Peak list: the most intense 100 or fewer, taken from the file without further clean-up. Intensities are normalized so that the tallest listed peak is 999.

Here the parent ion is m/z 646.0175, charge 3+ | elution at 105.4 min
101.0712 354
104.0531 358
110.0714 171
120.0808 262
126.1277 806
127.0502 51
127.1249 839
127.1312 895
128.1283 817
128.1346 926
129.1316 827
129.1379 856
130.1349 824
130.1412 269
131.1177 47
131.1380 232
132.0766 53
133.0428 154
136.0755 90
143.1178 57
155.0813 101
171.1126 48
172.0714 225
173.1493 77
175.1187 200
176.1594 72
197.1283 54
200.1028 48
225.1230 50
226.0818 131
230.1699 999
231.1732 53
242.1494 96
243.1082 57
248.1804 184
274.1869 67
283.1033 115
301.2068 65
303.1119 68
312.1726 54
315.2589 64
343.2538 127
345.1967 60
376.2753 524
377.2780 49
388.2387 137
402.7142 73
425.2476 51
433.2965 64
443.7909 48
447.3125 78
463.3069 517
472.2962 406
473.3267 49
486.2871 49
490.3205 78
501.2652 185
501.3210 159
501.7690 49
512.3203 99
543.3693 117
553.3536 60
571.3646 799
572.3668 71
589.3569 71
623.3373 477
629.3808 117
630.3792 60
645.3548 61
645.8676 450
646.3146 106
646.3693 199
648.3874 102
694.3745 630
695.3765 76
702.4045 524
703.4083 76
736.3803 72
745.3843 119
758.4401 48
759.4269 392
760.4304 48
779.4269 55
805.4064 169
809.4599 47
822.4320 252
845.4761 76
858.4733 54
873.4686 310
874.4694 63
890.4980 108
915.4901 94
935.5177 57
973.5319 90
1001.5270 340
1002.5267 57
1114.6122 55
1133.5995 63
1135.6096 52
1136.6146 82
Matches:
1) [TMT6plex]-LEVMGNQLQAC[Carbamidomethyl]SK[TMT6plex], high
Chemical formula: C76[13C]8H144N20[15N]2O25S2 | Calculated monoisotopic mass: 1935.0323 Da | Intensity explained: 77% | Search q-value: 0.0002 | Protein match: Sarcolemmal membrane-associated protein (Slmap, Q3URD3) | Residues: 217-229 | Species: Mus musculus | Precursor neutral mass: 1935.031 Da
Annotation:
m/z 376.2753: y1
m/z 463.3069: y2
m/z 623.3373: y3
m/z 312.1726: y3^2
m/z 694.3745: y4
m/z 822.4320: y5
m/z 935.5177: y6
m/z 343.2538: b1
m/z 472.2962: b2
m/z 571.3646: b3
m/z 702.4045: b4
m/z 759.4269: b5
m/z 873.4686: b6
m/z 1001.5270: b7
m/z 1114.6122: b8
m/z 805.4064: y5-17
m/z 402.7142: y5-18^2
m/z 553.3536: b3-18
m/z 315.2589: a1
m/z 543.3693: a3
m/z 845.4761: a6
m/z 973.5319: a7
m/z 172.0714: int. GN
m/z 200.1028: int. QA
m/z 242.1494: int. QL
m/z 243.1082: int. NQ
m/z 303.1119: int. MGN
m/z 101.0712: imm. Q
m/z 104.0531: imm. M
m/z 133.0428: imm. C(cam)
m/z 230.1699: whole tag
m/z 126.1277: tag reporter
m/z 127.1249: tag reporter
m/z 127.1312: tag reporter
m/z 128.1283: tag reporter
m/z 128.1346: tag reporter
m/z 129.1316: tag reporter
m/z 129.1379: tag reporter
m/z 130.1349: tag reporter
m/z 130.1412: tag reporter
m/z 131.1380: tag reporter
m/z 231.1732: whole tag M+1
m/z 377.2780: y1 M+1
m/z 572.3668: b3 M+1
m/z 695.3765: y4 M+1
m/z 703.4083: b4 M+1
m/z 760.4304: b5 M+1
m/z 874.4694: b6 M+1
m/z 1002.5267: b7 M+1

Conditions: The sample analysed here came from Mus musculus. The digesting enzyme was trypsin. Instrument and fragmentation method: Q Exactive, HCD.